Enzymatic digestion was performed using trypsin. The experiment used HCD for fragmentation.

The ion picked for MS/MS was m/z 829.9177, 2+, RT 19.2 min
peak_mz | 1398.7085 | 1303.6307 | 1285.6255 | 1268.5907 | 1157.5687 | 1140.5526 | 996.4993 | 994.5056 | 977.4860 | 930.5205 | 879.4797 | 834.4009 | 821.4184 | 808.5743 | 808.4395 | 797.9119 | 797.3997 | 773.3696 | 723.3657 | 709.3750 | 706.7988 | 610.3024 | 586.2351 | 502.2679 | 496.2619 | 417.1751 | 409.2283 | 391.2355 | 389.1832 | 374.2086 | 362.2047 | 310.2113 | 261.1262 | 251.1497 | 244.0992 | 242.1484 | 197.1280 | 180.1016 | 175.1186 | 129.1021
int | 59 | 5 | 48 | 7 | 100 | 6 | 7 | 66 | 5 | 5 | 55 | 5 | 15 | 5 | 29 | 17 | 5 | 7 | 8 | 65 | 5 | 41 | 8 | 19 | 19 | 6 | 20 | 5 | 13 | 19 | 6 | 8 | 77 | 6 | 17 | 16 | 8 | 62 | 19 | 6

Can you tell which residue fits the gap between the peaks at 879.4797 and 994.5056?
For a gap of 115.0259, the match is aspartate (D), with residue mass 115.0269.

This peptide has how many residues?
A total of 14 residues.

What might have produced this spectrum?
- LM(+15.99)LQYDAVVNSPHR (prob. 99%)

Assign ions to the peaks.
175.1186 -> y1, 409.2283 -> y3, 496.2619 -> y4, 610.3024 -> y5, 709.3750 -> y6, 808.4395 -> y7, 879.4797 -> y8, 994.5056 -> y9, 1157.5687 -> y10, 1285.6255 -> y11, 1398.7085 -> y12, 773.3696 -> y13++, 261.1262 -> b2, 374.2086 -> b3, 502.2679 -> b4, 977.4860 -> y9-NH3, 1268.5907 -> y11-NH3, 197.1280 -> b2-CH4SO, 310.2113 -> b3-CH4SO, 242.1484 -> internal-LQ, 389.1832 -> internal-M(+15.99)LQ

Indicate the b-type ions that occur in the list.
b2, b3 and b4.

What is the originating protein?
Solute carrier family 25 member 32 (SLC25A32, Q9H2D1), residues 148 to 161.

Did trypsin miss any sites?
No.

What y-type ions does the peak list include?
y1, y3, y4, y5, y6, y7, y8, y9, y10, y11, y12 and y13.